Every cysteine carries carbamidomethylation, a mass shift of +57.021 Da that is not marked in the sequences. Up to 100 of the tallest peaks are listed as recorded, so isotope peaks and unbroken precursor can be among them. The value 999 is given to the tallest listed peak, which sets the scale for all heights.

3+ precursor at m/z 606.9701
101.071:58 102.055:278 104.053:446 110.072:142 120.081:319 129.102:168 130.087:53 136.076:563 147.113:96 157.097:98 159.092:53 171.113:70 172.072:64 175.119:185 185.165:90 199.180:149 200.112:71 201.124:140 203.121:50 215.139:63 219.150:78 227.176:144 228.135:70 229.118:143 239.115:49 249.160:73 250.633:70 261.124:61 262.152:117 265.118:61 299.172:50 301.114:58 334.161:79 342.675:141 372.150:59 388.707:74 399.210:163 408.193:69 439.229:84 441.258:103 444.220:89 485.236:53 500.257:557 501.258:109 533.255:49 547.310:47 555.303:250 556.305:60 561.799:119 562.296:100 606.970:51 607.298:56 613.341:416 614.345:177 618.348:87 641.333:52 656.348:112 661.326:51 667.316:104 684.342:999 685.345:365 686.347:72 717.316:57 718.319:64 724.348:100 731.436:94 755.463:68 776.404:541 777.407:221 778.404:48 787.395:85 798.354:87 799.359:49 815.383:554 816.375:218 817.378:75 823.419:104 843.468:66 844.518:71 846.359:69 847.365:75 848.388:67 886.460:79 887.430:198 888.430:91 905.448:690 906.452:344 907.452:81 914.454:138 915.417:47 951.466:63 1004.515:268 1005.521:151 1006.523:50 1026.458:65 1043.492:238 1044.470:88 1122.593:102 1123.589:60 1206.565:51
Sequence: (+43.01)-RAGLNEMVEYITHSR
Match confidence: 99%
PTMs: carbamylation on the N-terminus; Bonds covered: 12 of 14; Protein: Serine/threonine-protein phosphatase 2A 56 kDa regulatory subunit delta isoform (PPP2R5D, Q14738); Residues: 146-160; Species: Homo sapiens; Measured neutral mass: 1817.888 Da; Residues the ladder does not order: A2-L4
Matched peaks: 102.06 -> imm. E, 104.05 -> imm. M, 110.07 -> imm. H, 136.08 -> imm. Y, 171.11 -> int(GL), 175.12 -> y1, 200.11 -> b1, 201.12 -> int(VE-CO), 215.14 -> int(IT), 228.14 -> int(LN), 229.12 -> int(VE), 239.12 -> int(TH), 250.63 -> y4 2+, 262.15 -> y2, 334.16 -> b6-NH3 2+, 342.68 -> b6 2+, 388.71 -> y6 2+, 399.21 -> y3, 408.19 -> b7 2+, 439.23 -> int(ITHS), 441.26 -> b4, 444.22 -> y7-H2O 2+, 500.26 -> y4, 501.26 -> y4 iso1, 555.30 -> b5, 556.31 -> b5 iso1, 606.97 -> p 3+, 613.34 -> y5, 614.35 -> y5 iso1, 656.35 -> a6, 667.32 -> b6-NH3, 684.34 -> b6, 685.35 -> b6 iso1, 686.35 -> b6 iso2, 776.40 -> y6, 777.41 -> y6 iso1, 778.40 -> y6 iso2, 798.35 -> b7-NH3, 799.36 -> b7-NH3 iso1, 815.38 -> b7, 886.46 -> a8, 887.43 -> y7-H2O, 888.43 -> y7-H2O iso1, 905.45 -> y7, 906.45 -> y7 iso1, 907.45 -> y7 iso2, 914.45 -> b8, 1004.52 -> y8, 1005.52 -> y8 iso1, 1006.52 -> y8 iso2, 1026.46 -> b9-NH3, 1043.49 -> b9, 1206.57 -> b10

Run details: Organism of origin: Homo sapiens. The digestion used trypsin. Fragmentation used: HCD.